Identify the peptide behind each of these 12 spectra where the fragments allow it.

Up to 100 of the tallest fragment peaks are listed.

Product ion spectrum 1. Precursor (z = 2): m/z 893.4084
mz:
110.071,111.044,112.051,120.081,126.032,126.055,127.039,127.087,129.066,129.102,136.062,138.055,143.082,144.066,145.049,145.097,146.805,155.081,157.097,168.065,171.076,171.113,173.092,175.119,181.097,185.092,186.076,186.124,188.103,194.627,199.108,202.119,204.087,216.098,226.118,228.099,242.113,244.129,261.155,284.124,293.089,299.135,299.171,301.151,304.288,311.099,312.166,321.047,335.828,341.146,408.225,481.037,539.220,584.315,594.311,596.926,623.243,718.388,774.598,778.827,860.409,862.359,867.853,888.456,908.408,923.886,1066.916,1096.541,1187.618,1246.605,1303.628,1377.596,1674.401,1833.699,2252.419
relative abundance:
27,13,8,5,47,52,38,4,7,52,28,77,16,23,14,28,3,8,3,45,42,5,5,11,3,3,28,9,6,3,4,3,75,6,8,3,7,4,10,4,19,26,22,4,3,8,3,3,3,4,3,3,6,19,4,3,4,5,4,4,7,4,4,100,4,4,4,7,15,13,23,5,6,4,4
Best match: NTEHGPQIDQEQFNK via the M+1 peak - about even
Measured neutral mass: 1784.802 Da (M+1 peak)
Peak assignments:
110.071: imm H
120.081: imm F
129.102: y1-H2O+
188.103: a2+
216.098: b2+
244.129: y2-NH3+
261.155: y2+
408.225: y3+
539.220: b5+
908.408: y7+
1246.605: y10+
1303.628: y11+
1377.596: b12+

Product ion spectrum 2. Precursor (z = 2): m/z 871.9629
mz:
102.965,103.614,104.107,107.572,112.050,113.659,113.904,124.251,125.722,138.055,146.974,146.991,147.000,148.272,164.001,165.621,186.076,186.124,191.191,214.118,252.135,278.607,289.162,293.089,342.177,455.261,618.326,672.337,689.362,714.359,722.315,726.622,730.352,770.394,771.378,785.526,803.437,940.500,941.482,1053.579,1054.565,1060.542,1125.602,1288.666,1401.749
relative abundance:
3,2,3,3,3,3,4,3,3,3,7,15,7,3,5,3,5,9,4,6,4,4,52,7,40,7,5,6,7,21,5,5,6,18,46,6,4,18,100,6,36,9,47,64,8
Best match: NVQIYAIGLGPNVN[Deamidated]NR - highly likely
Mods: deamidation on N14
Protein: Uncharacterized protein (A0A913YK56)
Residues: 5532-5547
Measured neutral mass: 1741.911 Da
Peak assignments:
186.124: a2+
214.118: b2+
289.162: y2+
342.177: b3+
455.261: b4+
618.326: b5+
672.337: b6-NH3+
689.362: b6+
714.359: y6+
771.378: y7+
941.482: y9+
1054.565: y10+
1125.602: y11+
1288.666: y12+
1401.749: y13+

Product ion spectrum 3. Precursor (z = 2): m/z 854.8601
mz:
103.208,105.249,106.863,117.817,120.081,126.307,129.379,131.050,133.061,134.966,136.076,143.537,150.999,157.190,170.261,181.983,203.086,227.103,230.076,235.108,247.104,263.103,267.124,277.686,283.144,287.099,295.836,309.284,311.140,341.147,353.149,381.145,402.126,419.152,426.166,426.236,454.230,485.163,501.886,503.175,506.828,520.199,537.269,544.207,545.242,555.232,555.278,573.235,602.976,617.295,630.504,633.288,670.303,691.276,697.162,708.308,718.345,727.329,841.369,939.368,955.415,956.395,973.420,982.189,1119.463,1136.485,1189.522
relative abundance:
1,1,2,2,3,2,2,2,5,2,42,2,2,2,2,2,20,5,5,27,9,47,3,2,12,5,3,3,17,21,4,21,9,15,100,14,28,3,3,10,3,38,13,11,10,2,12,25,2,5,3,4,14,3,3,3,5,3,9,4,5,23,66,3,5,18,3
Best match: DFYFYPENITN[Deamidated]GNN - highly likely
Mods: deamidation on N11
Measured neutral mass: 1707.706 Da
Peak assignments:
120.081: imm F
133.061: y1+
136.076: imm Y
227.103: internal PE
230.076: y2-NH3+
235.108: a2+
247.104: y2+
263.103: b2+
283.144: internal FY-CO
287.099: y3-NH3+
311.140: internal FY
341.147: internal PEN
402.126: y4-NH3+
419.152: y4+
426.166: b3+
454.230: internal PENI
503.175: y5-NH3+
520.199: y5+
545.242: a4+
555.278: internal PENIT
573.235: b4+
633.288: y6+
670.303: internal PENITN[Deamidated]
955.415: y9-H2O+
956.395: y9-NH3+
973.420: y9+
1119.463: y10-NH3+
1136.485: y10+
1189.522: b9+

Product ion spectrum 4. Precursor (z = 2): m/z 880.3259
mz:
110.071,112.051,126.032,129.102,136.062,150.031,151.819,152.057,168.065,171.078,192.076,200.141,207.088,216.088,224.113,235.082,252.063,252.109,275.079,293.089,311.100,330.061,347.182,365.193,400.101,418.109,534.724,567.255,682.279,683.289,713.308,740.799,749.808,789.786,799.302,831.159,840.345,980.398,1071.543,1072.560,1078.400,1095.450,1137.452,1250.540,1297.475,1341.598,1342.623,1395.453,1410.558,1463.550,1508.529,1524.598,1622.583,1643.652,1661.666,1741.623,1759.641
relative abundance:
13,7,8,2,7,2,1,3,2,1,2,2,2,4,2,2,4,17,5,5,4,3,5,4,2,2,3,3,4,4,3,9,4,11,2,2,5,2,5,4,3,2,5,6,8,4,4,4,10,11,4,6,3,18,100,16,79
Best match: HNLSDDDRDS[Phospho]LDDY - almost certain
Mods: phosphorylation on S10
Protein: Neuroglian-like (A0A913YNL4)
Residues: 1233-1246
Measured neutral mass: 1758.637 Da
Peak assignments:
110.071: imm H
224.113: a2+
235.082: b2-NH3+
252.109: b2+
347.182: b3-H2O+
365.193: b3+
534.724: b9++
567.255: b5+
682.279: b6+
683.289: b12-H3PO4++
740.799: b13-H3PO4++
789.786: b13++
980.398: y8-H3PO4+
1137.452: b10-H3PO4+
1250.540: b11-H3PO4+
1297.475: y11-H3PO4+
1395.453: y11+
1410.558: y12-H3PO4+
1463.550: b12+
1508.529: y12+
1524.598: y13-H3PO4+
1622.583: y13+
1759.641: precursor+

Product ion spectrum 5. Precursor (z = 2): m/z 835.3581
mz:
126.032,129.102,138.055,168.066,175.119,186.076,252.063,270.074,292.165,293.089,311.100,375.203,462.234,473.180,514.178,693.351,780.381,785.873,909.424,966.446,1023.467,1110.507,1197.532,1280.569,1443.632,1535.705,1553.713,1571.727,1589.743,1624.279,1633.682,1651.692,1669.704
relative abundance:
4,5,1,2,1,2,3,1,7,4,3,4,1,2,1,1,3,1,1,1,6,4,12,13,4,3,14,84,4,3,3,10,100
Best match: KYTSS[Phospho]GGQ[Deamidated]SSGSSVTR - highly likely
Mods: phosphorylation on S5 and deamidation on Q8
Protein: Uncharacterized protein (A0A913WWE5)
Residues: 2749-2764
Measured neutral mass: 1668.702 Da
Peak assignments:
175.119: y1+
292.165: b2+
375.203: b3-H2O+
462.234: b4-H2O+
693.351: y7+
780.381: y8+
909.424: y9+
966.446: y10+
1023.467: y11+
1280.569: y14-H3PO4+
1443.632: y15-H3PO4+
1669.704: precursor+

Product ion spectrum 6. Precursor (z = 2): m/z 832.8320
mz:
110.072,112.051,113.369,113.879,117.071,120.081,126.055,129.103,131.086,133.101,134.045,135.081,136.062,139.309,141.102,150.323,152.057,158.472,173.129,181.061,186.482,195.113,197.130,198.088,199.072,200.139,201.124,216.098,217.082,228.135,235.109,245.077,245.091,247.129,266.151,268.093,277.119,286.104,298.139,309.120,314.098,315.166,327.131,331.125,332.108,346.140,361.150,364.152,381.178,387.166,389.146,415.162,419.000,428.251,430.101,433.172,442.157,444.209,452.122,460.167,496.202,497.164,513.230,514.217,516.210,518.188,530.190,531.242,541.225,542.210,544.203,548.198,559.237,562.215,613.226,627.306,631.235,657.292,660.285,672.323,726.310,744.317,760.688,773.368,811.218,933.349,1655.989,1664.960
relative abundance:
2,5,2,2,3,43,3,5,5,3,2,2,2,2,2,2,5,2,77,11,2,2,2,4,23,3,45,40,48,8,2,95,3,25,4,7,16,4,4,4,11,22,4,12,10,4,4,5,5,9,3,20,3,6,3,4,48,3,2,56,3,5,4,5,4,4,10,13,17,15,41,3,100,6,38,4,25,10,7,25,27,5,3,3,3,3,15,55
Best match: DESQVITSDFES[Phospho]LD - about even / DESQVITS[Phospho]DFESLD - about even
Localization is not certain.
Protein: Tight junction protein ZO-1-like (A0A913X555)
Residues: 1551-1564
Measured neutral mass: 1663.649 Da
Peak assignments (best match):
120.081: imm F
134.045: y1+
198.088: internal SQ-H2O
200.139: internal QV-CO
216.098: internal SQ
217.082: a2+
228.135: internal QV
245.077: b2+
247.129: y2+
277.119: internal FE
314.098: b3-H2O+
315.166: internal SQV
332.108: b3+
428.251: internal SQVI
442.157: b4-H2O+
444.209: internal ESQV
460.167: b4+
531.242: a5+
541.225: b5-H2O+
542.210: b5-NH3+
559.237: b5+
672.323: b6+
773.368: b7+

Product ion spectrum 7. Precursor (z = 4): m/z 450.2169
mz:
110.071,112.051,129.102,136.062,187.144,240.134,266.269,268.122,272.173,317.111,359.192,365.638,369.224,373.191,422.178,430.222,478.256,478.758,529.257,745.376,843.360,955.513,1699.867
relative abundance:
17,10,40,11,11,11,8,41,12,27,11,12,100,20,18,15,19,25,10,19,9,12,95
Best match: HGS[Phospho]RDPIPMTEKPPR - highly likely
Mods: phosphorylation on S3
Protein: G-protein coupled receptors family 1 profile domain-containing protein (A0A913X7H3)
Residues: 397-411
Measured neutral mass: 1796.838 Da
Peak assignments:
110.071: imm H
268.122: b5-H3PO4++
272.173: y2+
317.111: b5++
359.192: internal TEK
365.638: b6++
369.224: y3+
373.191: b7-H3PO4++
422.178: b7++
478.256: y8++
745.376: b7-H3PO4+
843.360: b7+
955.513: y8+

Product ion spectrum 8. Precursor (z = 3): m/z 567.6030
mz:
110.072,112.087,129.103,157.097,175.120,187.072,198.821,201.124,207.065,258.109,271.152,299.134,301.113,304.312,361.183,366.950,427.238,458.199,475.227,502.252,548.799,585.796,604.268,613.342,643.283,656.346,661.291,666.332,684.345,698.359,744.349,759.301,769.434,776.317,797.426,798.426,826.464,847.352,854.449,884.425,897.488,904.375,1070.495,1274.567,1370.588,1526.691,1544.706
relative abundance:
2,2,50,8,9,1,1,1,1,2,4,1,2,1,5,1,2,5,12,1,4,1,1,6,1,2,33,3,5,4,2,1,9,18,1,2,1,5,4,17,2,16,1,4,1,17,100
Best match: GVGGRP[Oxidation]GSIGADGENGER - more likely than not
Measured neutral mass: 1699.787 Da
Peak assignments:
112.087: imm R-NH3
129.103: a2+
157.097: b2+
175.120: y1+
187.072: internal AD
201.124: internal SI
258.109: internal P[Oxidation]GS
271.152: internal GGR
301.113: internal GEN
361.183: y3+
427.238: b5+
458.199: y4-NH3+
475.227: y4+
604.268: y5+
643.283: y6-H2O+
656.346: a8+
661.291: y6+
666.332: b8-H2O+
684.345: b8+
744.349: y15++
759.301: y7-NH3+
769.434: a9+
776.317: y7+
797.426: b9+
847.352: y8+
854.449: b10+
904.375: y9+
1274.567: y13+
1526.691: b17+
1544.706: y16+

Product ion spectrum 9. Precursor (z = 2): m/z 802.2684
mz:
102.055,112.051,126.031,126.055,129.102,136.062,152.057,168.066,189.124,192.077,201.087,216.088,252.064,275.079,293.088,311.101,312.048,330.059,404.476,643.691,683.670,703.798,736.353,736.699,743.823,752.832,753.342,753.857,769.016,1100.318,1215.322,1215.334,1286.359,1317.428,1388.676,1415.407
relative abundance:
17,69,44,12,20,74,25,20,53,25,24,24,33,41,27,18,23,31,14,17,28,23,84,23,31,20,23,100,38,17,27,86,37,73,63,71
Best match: NKS[Phospho]DDDDDDDAEVA - more likely than not
Measured neutral mass: 1602.522 Da
Peak assignments:
102.055: imm E
189.124: y2+
643.691: b11++
1100.318: b9+
1215.334: b10+
1286.359: b11+
1317.428: b12-H3PO4+
1415.407: b12+

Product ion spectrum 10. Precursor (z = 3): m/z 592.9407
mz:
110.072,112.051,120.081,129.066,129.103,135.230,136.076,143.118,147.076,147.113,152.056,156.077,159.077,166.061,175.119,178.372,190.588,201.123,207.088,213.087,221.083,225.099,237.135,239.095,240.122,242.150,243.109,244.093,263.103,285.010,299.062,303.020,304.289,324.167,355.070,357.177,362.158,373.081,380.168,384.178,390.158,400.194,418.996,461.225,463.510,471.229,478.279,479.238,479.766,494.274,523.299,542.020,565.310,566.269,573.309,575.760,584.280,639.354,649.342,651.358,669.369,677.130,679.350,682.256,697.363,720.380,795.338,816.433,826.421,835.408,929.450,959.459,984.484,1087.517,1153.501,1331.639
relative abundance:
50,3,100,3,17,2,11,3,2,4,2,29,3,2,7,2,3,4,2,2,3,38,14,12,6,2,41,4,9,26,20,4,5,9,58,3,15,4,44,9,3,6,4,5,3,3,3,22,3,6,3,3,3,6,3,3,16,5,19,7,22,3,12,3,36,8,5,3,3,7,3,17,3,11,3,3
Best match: SSS[Phospho]RPSLFDAGLVHSH - about even / S[Phospho]SSRPSLFDAGLVHSH - less likely / SS[Phospho]SRPSLFDAGLVHSH - less likely
Localization is not certain.
Protein: SH3 and multiple ankyrin repeat domains protein 2-like (A0A913XE25)
Residues: 737-752
Measured neutral mass: 1775.800 Da
Peak assignments (best match):
110.072: imm H
120.081: imm F
129.066: internal AG
147.076: a2+
156.077: y1+
190.588: y3++
201.123: internal SL
225.099: y2-H2O+
237.135: internal VH
240.122: y4++
242.150: internal AGL
243.109: y2+
244.093: b3-H3PO4+
263.103: internal FD
324.167: internal VHS
357.177: internal DAGL
362.158: y3-H2O+
380.168: y3+
400.194: b4-H3PO4+
461.225: y4-H2O+
479.238: y4+
584.280: b6-H3PO4+
649.342: y6+
682.256: b6+
697.363: b7-H3PO4+
720.380: y7+
795.338: b7+
835.408: y8+
959.459: b9-H3PO4+
1087.517: b11-H3PO4+

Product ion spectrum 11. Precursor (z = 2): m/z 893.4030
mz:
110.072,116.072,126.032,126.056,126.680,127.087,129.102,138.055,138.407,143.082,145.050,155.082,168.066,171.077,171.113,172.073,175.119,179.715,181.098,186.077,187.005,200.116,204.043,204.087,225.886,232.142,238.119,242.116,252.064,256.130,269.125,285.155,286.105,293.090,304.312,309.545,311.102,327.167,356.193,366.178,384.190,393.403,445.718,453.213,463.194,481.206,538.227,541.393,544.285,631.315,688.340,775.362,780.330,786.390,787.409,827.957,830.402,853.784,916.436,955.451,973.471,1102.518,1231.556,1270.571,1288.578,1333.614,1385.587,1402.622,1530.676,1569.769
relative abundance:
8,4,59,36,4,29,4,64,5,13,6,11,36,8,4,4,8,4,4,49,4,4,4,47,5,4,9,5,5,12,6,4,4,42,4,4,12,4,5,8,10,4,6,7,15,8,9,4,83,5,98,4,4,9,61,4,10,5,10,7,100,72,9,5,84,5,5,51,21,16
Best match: GPTGANGEEGEVGSP[Oxidation]GAAGR - more likely than not
Measured neutral mass: 1784.791 Da
Peak assignments:
127.087: a2+
143.082: internal AA
155.082: b2+
171.077: internal P[Oxidation]G
172.073: internal NG
175.119: y1+
232.142: y2+
238.119: b3-H2O+
242.116: internal P[Oxidation]GA
256.130: b3+
327.167: internal PTGA
356.193: a5+
366.178: b5-H2O+
384.190: b5+
481.206: b6-NH3+
538.227: b7-NH3+
544.285: y6+
631.315: y7+
688.340: y8+
787.409: y9+
955.451: y11-H2O+
973.471: y11+
1102.518: y12+
1231.556: y13+
1270.571: y14-H2O+
1288.578: y14+
1385.587: y15-NH3+
1402.622: y15+
1530.676: y17+

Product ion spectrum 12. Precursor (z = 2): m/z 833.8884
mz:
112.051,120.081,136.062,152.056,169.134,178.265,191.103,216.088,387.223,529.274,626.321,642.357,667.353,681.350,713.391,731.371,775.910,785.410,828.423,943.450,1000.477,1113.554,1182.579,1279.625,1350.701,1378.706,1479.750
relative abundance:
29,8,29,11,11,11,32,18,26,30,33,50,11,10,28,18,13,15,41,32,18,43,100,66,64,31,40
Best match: RDSGIIADN[Deamidated]GLS[Phospho]PVTA - more likely than not
Measured neutral mass: 1665.762 Da
Peak assignments:
191.103: y2+
387.223: y4+
529.274: b5+
642.357: b6+
713.391: b7+
828.423: b8+
943.450: b9+
1000.477: b10+
1113.554: b11+
1182.579: b12-H3PO4+
1279.625: b13-H3PO4+
1378.706: b14-H3PO4+
1479.750: b15-H3PO4+

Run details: Sample: Exaiptasia diaphana. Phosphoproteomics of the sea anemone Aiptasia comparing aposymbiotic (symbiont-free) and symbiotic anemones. The sample was digested using trypsin. Fragment m/z values are singly charged equivalents where a charge could be assigned, and as recorded otherwise.